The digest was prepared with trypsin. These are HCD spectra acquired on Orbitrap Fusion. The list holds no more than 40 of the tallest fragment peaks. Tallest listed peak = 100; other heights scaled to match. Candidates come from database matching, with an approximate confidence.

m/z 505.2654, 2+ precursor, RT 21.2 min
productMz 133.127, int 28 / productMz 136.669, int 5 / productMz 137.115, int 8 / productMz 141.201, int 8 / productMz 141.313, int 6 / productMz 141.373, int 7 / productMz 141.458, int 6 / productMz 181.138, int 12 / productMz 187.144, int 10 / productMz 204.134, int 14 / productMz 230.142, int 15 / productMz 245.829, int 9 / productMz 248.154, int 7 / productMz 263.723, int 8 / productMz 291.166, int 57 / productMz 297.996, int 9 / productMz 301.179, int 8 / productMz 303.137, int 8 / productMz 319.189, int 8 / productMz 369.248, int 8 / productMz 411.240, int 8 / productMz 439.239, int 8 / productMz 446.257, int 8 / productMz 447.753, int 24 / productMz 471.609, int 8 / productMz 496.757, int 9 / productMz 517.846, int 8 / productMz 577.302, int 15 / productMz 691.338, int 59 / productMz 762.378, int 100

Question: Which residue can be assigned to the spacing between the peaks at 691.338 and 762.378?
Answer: That is a gap of 71.040, so it matches alanine (A) (residue mass 71.037).

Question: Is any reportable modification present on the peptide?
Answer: Yes, the following: a SILAC label on K2 and a heavy SILAC label on R8.

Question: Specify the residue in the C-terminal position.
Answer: R (arginine).

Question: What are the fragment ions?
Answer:
181.138 → y1
446.257 → y3
577.302 → y4
691.338 → y5
762.378 → y6
447.753 → y7++
248.154 → b2
319.189 → b3
439.239 → y7-NH3++
230.142 → b2-H2O
301.179 → b3-H2O
496.757 → precursor-NH3++

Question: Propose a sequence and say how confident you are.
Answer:
1. DK[+4.0251]ANMQHR[+6.0201] - very high, 99%

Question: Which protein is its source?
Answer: Heterogeneous nuclear ribonucleoprotein H (HNRNPH1, P31943), residues 348 to 355; number of other genes with the same peptide: 1.

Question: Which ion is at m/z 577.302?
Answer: The ion at m/z 577.302 is y4, corresponding to the last 4 residues (MQHR), charge 1+.

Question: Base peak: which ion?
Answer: The ion observed at m/z 762.378 is y6. It represents the last 6 residues (ANMQHR), charge 1+.